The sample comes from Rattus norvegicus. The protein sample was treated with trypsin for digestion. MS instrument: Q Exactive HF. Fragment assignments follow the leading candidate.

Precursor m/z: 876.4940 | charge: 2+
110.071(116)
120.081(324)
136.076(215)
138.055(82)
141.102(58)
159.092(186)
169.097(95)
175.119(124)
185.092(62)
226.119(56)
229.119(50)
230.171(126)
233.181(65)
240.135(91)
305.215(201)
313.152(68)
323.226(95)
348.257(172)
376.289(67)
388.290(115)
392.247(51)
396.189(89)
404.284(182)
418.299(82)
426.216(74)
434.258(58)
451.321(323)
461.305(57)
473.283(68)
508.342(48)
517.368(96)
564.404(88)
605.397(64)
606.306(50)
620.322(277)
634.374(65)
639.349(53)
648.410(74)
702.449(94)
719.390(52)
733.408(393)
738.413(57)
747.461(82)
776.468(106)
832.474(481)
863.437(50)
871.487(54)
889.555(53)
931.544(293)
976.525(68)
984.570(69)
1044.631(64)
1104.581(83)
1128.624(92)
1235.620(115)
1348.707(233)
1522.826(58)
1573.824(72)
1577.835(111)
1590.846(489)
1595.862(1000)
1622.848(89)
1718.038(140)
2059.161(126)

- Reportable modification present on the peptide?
  Yes. Modification entry: a TMTpro tag on the N-terminus.

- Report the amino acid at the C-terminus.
  Arginine, i.e. R.

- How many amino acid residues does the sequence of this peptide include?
  The peptide is 12 residues long.

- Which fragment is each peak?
    120.081 F immonium
  175.119 y1
  305.215 whole tag
  376.289 a1
  404.284 b1
  473.283 y4
  517.368 b2
  648.410 b3
  776.468 b4
  863.437 y7
  889.555 b5
  976.525 y8
  1104.581 y9
  1235.620 y10
  1348.707 y11

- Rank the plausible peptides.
  [TMTpro]-VLMQLFNEINAR
P(correct): 99%

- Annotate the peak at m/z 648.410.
  The m/z 648.410 peak is b3, meaning the first 3 residues (VLM), charge 1+.

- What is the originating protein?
  Plasma membrane calcium-transporting ATPase 1 (Atp2b1, P11505), residues 980 to 991.